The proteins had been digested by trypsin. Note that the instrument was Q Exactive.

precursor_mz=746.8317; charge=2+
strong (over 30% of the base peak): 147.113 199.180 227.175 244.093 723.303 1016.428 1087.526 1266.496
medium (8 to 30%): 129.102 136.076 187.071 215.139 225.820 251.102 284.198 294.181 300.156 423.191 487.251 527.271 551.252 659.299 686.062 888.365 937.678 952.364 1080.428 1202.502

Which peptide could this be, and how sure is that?
LLGEGANDGDGAM(ox)EK
Estimated probability: 0.99

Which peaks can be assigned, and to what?
  147.11 y1
  423.19 y3
  551.25 y5
  723.30 y7
  952.36 y9
  1080.43 y11
  1266.50 y13
  227.18 b2
  284.20 b3
  129.10 y1-H2O
  487.25 y5-CH4SO
  659.30 y7-CH4SO
  888.37 y9-CH4SO
  1016.43 y11-CH4SO
  1202.50 y13-CH4SO
  199.18 a2
  187.07 internal GE
  244.09 internal GEG
  300.16 internal LGE